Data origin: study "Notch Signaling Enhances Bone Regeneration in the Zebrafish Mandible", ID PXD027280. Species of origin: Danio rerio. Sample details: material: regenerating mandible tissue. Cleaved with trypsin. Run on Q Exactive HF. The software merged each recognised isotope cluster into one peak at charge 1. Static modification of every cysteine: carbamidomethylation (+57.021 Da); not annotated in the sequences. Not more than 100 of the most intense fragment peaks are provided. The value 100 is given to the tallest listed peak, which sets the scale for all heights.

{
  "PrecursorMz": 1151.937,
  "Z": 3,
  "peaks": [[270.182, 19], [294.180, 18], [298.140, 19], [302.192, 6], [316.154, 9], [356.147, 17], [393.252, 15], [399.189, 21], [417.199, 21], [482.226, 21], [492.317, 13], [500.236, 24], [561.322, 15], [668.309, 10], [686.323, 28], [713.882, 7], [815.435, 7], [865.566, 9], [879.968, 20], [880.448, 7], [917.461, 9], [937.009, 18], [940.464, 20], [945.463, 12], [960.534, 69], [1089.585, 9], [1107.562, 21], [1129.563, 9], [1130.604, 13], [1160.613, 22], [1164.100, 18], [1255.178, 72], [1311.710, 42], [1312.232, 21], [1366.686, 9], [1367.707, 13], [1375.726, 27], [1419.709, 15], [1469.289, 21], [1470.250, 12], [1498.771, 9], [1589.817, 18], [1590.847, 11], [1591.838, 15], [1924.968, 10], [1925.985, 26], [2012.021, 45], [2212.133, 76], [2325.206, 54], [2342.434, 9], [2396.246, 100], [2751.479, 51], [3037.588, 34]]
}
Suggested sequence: DSITTWQILAISLSPTHGICVAEPEEIVVFK
Match probability: 0.99
Cleavages seen: 18 of 30
Order taken from the database: D1-I3, T5-W6, S12-L13, P15-H17, G18-I19, C20-V21, P24-I27, F30-K31
Labelled peaks: 294.180 -> y2 +FK; 393.252 -> y3 +V; 492.317 -> y4 +V; 960.534 -> y8; 1089.585 -> y9 +E; 1160.613 -> y10 +A; 1419.709 -> y12 +CV; 1589.817 -> y14 +GI; 1924.968 -> y17 +PTH; 2012.021 -> y18 +S; 2212.133 -> y20 +SL; 2325.206 -> y21 +I; 2396.246 -> y22 +A; 1255.178 -> y23++ +L; 1311.710 -> y24++ +I; 1375.726 -> y25++ +Q; 3037.588 -> y27 +TW; 316.154 -> b3 +DSI; 417.199 -> b4 +T; 945.463 -> b8; 298.140 -> b3-H2O; 399.189 -> b4-H2O; 500.236 -> b5-H2O; 686.323 -> b6-H2O; 356.147 -> internal EPE